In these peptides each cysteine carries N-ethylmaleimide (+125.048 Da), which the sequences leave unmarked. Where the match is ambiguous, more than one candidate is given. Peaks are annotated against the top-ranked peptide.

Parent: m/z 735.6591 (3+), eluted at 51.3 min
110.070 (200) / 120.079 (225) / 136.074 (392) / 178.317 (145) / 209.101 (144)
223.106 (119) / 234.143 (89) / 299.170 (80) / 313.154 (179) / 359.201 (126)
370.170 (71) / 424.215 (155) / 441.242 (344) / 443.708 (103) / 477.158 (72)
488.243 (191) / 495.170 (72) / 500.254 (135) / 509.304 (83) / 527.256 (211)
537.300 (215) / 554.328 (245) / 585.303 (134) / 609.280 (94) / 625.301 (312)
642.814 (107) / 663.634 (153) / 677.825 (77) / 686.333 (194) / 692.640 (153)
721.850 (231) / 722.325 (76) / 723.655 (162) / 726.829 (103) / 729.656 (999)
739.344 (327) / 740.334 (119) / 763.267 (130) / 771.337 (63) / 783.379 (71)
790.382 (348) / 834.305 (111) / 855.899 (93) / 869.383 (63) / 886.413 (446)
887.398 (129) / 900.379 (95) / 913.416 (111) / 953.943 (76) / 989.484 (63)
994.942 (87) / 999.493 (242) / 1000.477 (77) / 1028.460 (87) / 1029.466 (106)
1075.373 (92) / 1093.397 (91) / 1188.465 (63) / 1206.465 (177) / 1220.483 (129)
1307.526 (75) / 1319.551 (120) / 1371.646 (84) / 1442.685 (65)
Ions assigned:
359.201: y(3)
488.243: y(4)
625.301: y(5)
313.154: y(5)^2+
739.344: y(6)
886.413: y(7)
443.708: y(7)^2+
999.493: y(8)
500.254: y(8)^2+
585.303: y(10)^2+
642.814: y(11)^2+
1371.646: y(12)
686.333: y(12)^2+
1442.685: y(13)
721.850: y(13)^2+
790.382: y(14)^2+
855.899: y(15)^2+
913.416: y(16)^2+
609.280: y(16)^3+
994.942: y(17)^2+
663.634: y(17)^3+
692.640: y(18)^3+
495.170: b(4)
763.267: b(6)
834.305: b(7)
1206.465: b(11)
1319.551: b(12)
722.325: y(6)-NH3
869.383: y(7)-NH3
677.825: y(12)-NH3^2+
1029.466: y(18)-H2O^2+
477.158: b(4)-H2O
1075.373: b(10)-H2O
1188.465: b(11)-H2O
729.656: precursor-H2O^3+
209.101: internal-HA
110.070: imm(H)
120.079: imm(F)
136.074: imm(Y)
Rank 1: ESYDMHASN(deam)GILFNHESPR, 99%
Elemental formula: C94H137N27O33S | Calculated monoisotopic mass: 2203.9593 Da | Cleavages seen: 15 of 18 | Observed mass: 2203.955 Da | Order not shown by the fragments: G10-I11, S17-R19

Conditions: Organisms in this study: Yarrowia lipolytica and Rhodotorula toruloides. Experimental condition: strain: IFO0880; material: cells; method: label-free data-dependent acquisition, Orbitrap Fusion Lumos. Cleavage enzyme: trypsin. Acquired with HCD fragmentation.